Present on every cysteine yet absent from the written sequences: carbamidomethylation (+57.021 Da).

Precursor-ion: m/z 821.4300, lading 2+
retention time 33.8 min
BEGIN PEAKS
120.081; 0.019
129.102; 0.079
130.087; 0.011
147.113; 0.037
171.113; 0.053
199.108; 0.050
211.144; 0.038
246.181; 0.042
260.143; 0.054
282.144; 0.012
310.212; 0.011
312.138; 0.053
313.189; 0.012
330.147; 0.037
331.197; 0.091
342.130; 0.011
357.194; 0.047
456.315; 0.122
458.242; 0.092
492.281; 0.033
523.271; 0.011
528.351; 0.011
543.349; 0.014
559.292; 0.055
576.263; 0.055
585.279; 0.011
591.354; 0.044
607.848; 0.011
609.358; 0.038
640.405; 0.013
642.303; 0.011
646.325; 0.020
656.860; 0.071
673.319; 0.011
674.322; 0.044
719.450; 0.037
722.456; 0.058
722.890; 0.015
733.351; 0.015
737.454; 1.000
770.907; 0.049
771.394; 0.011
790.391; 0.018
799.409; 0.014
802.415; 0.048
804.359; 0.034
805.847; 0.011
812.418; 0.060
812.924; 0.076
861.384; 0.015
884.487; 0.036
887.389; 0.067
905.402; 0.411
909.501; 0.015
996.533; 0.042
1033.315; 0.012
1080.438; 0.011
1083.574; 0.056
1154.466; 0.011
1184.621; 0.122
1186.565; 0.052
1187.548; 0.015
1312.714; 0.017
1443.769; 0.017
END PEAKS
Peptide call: TPMKTSSGDPPSPLVK
P(correct): 0.99
Chemical formula: C71H120N18O24S; Calculated monoisotopic mass: 1640.8444 Da; Intensity explained: 82%; Cleavages seen: 15 of 15; Organism: Homo sapiens; Order not shown by the fragments: none
Ions assigned:
  147.11 y1
  246.18 y2
  456.32 y4
  543.35 y5
  640.41 y6
  737.45 y7
  909.50 y9
  996.53 y10
  1083.57 y11
  1184.62 y12
  1312.71 y13
  656.86 y13++
  1443.77 y14
  770.91 y15++
  199.11 b2
  330.15 b3
  458.24 b4
  559.29 b5
  646.33 b6
  733.35 b7
  790.39 b8
  905.40 b9
  642.30 b13++
  129.10 y1-H2O
  130.09 y1-NH3
  719.45 y7-H2O
  312.14 b3-H2O
  887.39 b9-H2O
  171.11 a2
  812.42 p-H2O++
  812.92 p-NH3++
  211.14 int(PL)
  260.14 int(MK)
  282.14 int(PPS)
  310.21 int(PLV)
  357.19 int(PMK)
  492.28 int(PPSPL)
  591.35 int(PPSPLV)

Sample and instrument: This one is from Homo sapiens. The digestion used trypsin. Fragmentation mode: HCD.